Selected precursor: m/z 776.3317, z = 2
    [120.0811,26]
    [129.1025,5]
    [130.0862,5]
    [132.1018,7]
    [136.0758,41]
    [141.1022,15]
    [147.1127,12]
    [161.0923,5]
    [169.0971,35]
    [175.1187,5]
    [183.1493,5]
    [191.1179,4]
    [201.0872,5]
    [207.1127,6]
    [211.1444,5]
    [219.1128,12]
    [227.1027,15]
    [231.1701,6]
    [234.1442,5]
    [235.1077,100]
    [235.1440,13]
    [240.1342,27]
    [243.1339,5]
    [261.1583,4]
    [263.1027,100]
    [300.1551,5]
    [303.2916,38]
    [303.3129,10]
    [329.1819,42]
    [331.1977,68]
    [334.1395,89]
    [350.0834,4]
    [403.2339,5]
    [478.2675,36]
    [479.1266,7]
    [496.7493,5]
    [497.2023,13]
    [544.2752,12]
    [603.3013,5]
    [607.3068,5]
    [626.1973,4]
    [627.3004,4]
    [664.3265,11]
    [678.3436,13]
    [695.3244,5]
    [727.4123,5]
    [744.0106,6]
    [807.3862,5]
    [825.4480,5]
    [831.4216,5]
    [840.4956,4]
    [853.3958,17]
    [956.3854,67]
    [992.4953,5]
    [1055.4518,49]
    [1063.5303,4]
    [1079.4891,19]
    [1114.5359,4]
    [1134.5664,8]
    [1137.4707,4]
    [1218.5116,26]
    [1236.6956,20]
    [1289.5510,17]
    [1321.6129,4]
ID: DFAYVC[+45.9877]EAEFPSK, 99%
Chemical formula: C70H98N14O22S2 | Theoretical neutral mass: 1550.6422 Da | Mass error: +4.3 ppm | Backbone bonds with an ion: 11 of 12 | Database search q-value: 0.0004 | Order taken from the database: D1-F2
Assigned peaks:
Imm-F	120.0811
y1-H2O	129.1025
y1-NH3	130.0862
Imm-Y	136.0758
y1	147.1127
internal-FA-CO	191.1179
internal-EA	201.0872
internal-FA	219.1128
y2	234.1442
a2	235.1077
b2	263.1027
y3	331.1977
b3	334.1395
internal-C[+45.9877]EA	350.0834
y4	478.2675
internal-C[+45.9877]EAE	479.1266
b4	497.2023
y5	607.3068
y6	678.3436
y7	807.3862
y8	956.3854
y9	1055.4518
y10	1218.5116
y11	1289.5510

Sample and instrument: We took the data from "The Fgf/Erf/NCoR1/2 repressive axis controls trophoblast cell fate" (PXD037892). The origin of the sample is Mus musculus. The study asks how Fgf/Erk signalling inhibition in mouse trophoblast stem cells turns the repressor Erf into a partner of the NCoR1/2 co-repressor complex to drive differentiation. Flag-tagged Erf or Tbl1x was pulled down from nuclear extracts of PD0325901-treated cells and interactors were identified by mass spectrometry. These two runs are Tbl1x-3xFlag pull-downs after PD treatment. Conditions of this sample: strain: TSGFP trophoblast stem cell line; material: trophoblast stem cells; genotype: Tbl1x-3xFlag overexpression; treatment: PD0325901; dose: 3 µM; extract: anti-FLAG co-immunoprecipitation of nuclear extract, on-bead digest; method: Q Exactive HF. The proteins were cleaved with trypsin. Fragmented by HCD.